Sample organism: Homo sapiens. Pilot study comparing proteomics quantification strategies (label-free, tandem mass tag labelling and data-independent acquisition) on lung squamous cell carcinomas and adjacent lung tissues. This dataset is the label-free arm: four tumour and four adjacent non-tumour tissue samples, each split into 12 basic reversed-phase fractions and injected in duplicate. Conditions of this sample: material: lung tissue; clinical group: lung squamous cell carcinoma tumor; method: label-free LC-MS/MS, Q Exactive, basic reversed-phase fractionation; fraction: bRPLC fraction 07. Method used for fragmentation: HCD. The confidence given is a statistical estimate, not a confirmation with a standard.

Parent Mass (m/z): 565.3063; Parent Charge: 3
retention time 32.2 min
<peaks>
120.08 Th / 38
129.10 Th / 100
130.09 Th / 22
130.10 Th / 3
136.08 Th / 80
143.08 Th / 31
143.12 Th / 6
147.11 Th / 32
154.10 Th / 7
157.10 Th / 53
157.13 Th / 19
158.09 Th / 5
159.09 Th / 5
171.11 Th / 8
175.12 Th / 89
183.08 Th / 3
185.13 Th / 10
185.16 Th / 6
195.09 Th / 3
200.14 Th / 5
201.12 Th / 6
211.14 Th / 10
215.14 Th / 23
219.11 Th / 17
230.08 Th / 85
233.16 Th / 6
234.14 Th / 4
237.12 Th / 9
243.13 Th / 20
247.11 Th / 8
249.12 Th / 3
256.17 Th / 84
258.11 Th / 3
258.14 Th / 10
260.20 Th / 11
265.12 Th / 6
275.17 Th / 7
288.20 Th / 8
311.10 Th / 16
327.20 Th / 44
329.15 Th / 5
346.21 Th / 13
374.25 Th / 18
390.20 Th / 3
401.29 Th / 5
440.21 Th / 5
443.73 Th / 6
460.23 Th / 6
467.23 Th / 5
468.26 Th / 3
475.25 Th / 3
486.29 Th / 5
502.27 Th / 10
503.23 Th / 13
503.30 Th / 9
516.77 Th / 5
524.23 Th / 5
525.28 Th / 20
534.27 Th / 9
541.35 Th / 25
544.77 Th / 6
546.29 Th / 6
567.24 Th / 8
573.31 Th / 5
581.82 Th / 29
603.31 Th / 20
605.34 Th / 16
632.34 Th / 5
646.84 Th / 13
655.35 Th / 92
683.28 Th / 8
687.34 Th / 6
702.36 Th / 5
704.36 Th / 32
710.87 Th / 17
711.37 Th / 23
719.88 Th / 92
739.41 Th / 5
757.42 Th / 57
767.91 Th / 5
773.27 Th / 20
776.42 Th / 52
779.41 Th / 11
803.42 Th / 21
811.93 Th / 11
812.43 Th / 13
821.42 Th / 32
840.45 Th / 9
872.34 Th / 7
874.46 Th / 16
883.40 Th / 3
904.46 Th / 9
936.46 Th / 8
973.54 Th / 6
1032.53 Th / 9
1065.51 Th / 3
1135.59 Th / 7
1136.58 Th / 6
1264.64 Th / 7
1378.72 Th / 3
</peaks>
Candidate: AALEFLNRFEEAKR
Probability correct: 99%
Modified residues: none | Elemental formula: C76H120N22O22 | Theoretical neutral mass: 1692.8948 Da | Protein match: Stress-induced-phosphoprotein 1 (STIP1, P31948) | Position in protein: 80-93 | Taxon: Homo sapiens | Order not fixed by the main ion series: A12-K13
Matched peaks: 120.08 -> imm F, 143.08 -> b2, 158.09 -> y1-NH3, 175.12 -> y1, 256.17 -> b3, 374.25 -> y3, 390.20 -> y6 2+, 468.26 -> y7 2+, 516.77 -> y8-NH3 2+, 525.28 -> y8 2+, 573.31 -> y9-NH3 2+, 581.82 -> y9 2+, 632.34 -> y5, 646.84 -> y10-NH3 2+, 655.35 -> y10 2+, 687.34 -> b12-H2O 2+, 710.87 -> y11-H2O 2+, 711.37 -> y11-NH3 2+, 719.88 -> y11 2+, 767.91 -> y12-NH3 2+, 776.42 -> y12 2+, 779.41 -> y6, 803.42 -> y13-NH3 2+, 811.93 -> y13 2+, 812.43 -> y13 2+ isotope, 1032.53 -> y8-NH3